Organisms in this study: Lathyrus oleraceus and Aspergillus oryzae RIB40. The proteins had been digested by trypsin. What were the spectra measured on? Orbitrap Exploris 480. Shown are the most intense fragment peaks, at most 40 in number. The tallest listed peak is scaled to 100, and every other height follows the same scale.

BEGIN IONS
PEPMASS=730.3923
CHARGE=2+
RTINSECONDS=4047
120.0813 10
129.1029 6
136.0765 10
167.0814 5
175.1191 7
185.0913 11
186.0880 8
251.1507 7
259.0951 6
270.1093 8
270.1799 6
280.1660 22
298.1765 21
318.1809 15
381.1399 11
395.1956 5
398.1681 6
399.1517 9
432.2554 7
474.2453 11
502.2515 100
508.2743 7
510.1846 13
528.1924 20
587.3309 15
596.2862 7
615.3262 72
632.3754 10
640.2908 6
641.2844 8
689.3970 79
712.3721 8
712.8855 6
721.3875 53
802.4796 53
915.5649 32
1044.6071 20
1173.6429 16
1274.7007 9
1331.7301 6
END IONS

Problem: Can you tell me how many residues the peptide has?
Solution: 14 residues.

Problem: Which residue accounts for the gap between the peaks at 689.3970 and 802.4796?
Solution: The gap is 113.0826, which matches leucine or isoleucine (L/I), residue mass 113.0841.

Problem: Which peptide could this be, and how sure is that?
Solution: QGTEELLGSLSGLR
ID confidence: very high, 99%

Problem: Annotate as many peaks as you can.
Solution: 689.40 is y7, 721.39 is prec-H2O++, 802.48 is y8, 915.56 is y9, 1044.61 is y10, 528.19 is b5-NH3, 1173.64 is y11, 587.33 is y11++, 632.38 is y6, 1274.70 is y12, 399.15 is b4-NH3, 641.28 is b6-NH3, 186.09 is b2, 270.11 is b3-NH3, 432.26 is y4, 175.12 is y1, 1331.73 is y13, 398.17 is b4-H2O, 640.29 is b6-H2O, 259.10 is int. EE